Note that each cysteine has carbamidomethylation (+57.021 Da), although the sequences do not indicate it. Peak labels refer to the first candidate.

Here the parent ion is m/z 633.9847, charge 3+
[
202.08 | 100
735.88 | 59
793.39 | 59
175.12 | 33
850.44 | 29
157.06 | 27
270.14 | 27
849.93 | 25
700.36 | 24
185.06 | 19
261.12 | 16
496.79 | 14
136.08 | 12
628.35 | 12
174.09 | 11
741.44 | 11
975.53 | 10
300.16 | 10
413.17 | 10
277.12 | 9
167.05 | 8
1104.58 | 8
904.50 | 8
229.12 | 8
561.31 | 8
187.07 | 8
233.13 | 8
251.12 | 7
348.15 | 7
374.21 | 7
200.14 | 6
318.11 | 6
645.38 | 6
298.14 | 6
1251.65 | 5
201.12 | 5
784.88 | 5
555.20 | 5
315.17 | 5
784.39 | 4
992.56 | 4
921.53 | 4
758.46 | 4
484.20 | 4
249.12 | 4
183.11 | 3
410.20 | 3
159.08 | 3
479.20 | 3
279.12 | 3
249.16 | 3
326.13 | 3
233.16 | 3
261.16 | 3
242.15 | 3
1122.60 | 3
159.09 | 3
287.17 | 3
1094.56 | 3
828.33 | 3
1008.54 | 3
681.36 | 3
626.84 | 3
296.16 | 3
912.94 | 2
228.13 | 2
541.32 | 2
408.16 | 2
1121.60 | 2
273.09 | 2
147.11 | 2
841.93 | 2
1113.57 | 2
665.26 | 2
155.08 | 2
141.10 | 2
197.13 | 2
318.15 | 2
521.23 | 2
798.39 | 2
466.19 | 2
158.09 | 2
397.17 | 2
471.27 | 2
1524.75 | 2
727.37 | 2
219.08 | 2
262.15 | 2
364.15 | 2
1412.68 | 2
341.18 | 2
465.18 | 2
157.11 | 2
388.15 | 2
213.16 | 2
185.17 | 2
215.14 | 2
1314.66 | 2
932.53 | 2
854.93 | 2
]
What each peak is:
136.08  Imm-Y
157.11  y1-H2O
158.09  y1-NH3
174.09  a2
175.12  y1
185.06  b2-NH3
200.14  internal NI-CO
201.12  internal ID-CO
202.08  b2
219.08  internal SM
228.13  internal NI
229.12  internal ID
249.12  internal FE-CO
251.12  internal MF-CO
277.12  internal FE
279.12  internal MF
287.17  a3
298.14  b3-NH3
315.17  b3
348.15  internal FEA
364.15  internal EAY
408.16  internal MFE
413.17  b4-NH3
479.20  internal MFEA
541.32  y4-NH3
626.84  y10++
735.88  y12++
784.39  y13-H2O++
784.88  y13-NH3++
793.39  y13++
849.93  y14++
850.44  y14++ isotope
Match: SNIDSMFEAYIANLRR (confidence 90%)
Elemental formula: C82H130N24O26S | Theoretical neutral mass: 1898.9309 Da | Explained intensity: 56% | Bonds covered: 5 of 15 | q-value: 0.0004 | Measured neutral mass: 1898.932 Da | Order taken from the database: S1-N2, S5-M6, F7-R15

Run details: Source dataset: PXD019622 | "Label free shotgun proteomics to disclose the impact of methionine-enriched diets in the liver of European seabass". organism=Dicentrarchus labrax. Recorded for this sample: material: liver; time: 85 days of feeding. The digest was prepared with trypsin. The instrument in this experiment was Q Exactive.